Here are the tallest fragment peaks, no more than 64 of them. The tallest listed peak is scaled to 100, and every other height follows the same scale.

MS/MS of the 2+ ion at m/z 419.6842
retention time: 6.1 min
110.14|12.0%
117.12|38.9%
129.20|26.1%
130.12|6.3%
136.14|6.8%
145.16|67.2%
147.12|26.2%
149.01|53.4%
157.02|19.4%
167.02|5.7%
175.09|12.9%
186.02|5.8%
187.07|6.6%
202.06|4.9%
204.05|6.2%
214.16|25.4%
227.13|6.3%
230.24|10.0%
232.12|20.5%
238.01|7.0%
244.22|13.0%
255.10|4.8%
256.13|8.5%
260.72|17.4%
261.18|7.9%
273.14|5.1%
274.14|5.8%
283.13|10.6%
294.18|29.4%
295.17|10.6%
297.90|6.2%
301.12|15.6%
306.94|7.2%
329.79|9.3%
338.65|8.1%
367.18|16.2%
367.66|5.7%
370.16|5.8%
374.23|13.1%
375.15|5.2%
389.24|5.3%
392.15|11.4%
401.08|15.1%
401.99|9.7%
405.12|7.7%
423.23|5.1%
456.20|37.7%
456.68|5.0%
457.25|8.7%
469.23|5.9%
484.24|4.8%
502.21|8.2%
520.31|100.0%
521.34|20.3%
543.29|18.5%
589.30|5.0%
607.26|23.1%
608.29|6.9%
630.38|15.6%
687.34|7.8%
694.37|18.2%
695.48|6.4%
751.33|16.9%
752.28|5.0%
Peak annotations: 520.31 y4 | 145.16 b2 | 117.12 a2 | 294.18 y2 | 147.12 y1 | 129.20 y1-H2O | 214.16 b3-H2O | 607.26 y5 | 232.12 b3 | 521.34 y4 13C | 694.37 y6 | 260.72 y4^2+ | 751.33 y7 | 301.12 b4-H2O | 502.21 y4-H2O | 405.12 y3-H2O | 608.29 y5 13C | 695.48 y6 13C | 204.05 a3 | 423.23 y3 | 752.28 y7 13C | 589.30 y5-H2O
ID: SGSSPEM[Oxidation]K (99%)
Modified residues: oxidation on M7
Chemical formula: C32H55N9O15S
Mass error: +0.0 ppm
Matched intensity: 53%
Backbone bonds with an ion: 7 of 7
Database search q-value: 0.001
From protein: Serine/arginine repetitive matrix protein 2 (Srrm2, Q8BTI8)
Species: Mus musculus
Neutral mass: 837.354 Da
Residues whose order the peaks leave open: none

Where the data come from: Organism of origin: Mus musculus. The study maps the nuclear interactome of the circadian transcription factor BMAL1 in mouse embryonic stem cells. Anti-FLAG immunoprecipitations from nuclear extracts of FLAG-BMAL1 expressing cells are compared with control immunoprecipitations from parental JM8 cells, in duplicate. Conditions of this sample: strain: embryonic stem cells; material: nuclear extract; genotype: FLAG-BMAL1 expressing; treatment: anti-FLAG immunoprecipitation; extract: anti-FLAG pull-down, on-bead tryptic digest. Proteolysis: trypsin. Measured on LTQ Orbitrap (HCD). Expect fragment mass errors of up to 0.5 m/z.